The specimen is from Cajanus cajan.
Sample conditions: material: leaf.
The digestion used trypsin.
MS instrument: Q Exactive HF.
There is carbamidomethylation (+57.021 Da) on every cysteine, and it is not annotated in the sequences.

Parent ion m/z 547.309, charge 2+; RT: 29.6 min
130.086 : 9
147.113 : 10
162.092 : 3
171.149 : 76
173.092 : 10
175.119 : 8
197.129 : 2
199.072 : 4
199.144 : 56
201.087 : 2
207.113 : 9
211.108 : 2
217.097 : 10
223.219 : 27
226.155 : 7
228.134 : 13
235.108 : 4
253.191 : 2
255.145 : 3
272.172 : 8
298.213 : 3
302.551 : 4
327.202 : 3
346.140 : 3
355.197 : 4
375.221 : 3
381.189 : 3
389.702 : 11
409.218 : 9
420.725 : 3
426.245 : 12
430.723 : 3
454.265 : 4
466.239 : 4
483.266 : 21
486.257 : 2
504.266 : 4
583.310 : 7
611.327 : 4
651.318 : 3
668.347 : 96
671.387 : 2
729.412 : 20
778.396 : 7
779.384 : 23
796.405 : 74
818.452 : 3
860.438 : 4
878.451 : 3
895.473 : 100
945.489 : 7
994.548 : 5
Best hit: VVVQGQGPGPR
ID confidence: 0.99
Modifications: none; Formula: C47H80N16O14; Calculated mass: 1092.6040 Da; Intensity explained: 73%; Bonds covered: 9 of 10; Organism: Cajanus cajan; Measured neutral mass: 1092.603 Da; Order taken from the database: P8-G9
Annotated peaks: 895.473 = y9, 668.347 = y7, 171.149 = a2, 796.405 = y8, 199.144 = b2, 779.384 = y8-NH3, 483.266 = y5, 228.134 = VQ internal, 426.245 = y4, 409.218 = y4-NH3, 272.172 = y2, 175.119 = y1, 994.548 = y10, 466.239 = y5-NH3, 611.327 = y6, 651.318 = y7-NH3, 878.451 = y9-NH3, 298.213 = b3, 327.202 = VVQ internal, 255.145 = y2-NH3